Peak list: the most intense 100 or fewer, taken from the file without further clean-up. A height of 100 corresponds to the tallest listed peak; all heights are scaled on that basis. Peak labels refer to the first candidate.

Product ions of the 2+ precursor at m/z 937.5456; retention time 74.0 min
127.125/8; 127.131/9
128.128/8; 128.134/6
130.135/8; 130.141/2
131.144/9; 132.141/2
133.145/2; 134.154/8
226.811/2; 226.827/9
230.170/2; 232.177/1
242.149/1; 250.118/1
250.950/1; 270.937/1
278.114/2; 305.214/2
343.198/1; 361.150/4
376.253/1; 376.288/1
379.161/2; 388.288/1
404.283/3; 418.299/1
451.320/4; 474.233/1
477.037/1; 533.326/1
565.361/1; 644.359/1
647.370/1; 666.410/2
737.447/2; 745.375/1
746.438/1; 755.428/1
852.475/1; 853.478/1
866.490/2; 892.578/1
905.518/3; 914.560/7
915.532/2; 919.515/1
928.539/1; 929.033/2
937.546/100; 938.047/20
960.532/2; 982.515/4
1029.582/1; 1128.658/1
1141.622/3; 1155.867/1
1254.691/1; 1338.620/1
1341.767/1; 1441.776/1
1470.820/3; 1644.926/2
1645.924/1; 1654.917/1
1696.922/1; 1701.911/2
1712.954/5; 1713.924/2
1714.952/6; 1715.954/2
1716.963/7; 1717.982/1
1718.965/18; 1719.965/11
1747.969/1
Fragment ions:
127.125 → reporter ion
127.131 → reporter ion
128.128 → reporter ion
128.134 → reporter ion
130.135 → reporter ion
130.141 → reporter ion
131.144 → reporter ion
132.141 → reporter ion
133.145 → reporter ion
134.154 → reporter ion
305.214 → cleaved tag
376.288 → a1
404.283 → b1
451.320 → y1
533.326 → b2
647.370 → b4
746.438 → b5
892.578 → y5
928.539 → parent-H2O(2+)
929.033 → parent-NH3(2+)
937.546 → parent(2+)
938.047 → parent(2+) iso1
982.515 → b7
1029.582 → y6
1128.658 → y7
1341.767 → y10
1470.820 → y11
Shortlist:
* [TMTpro]-VEGGVVDLNTLK[TMTpro], carrying a sodium ion in place of a proton (+21.982 Da) at an undetermined site - 90%

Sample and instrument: Proteolytic enzyme: trypsin. Note that the instrument was Orbitrap Fusion Lumos.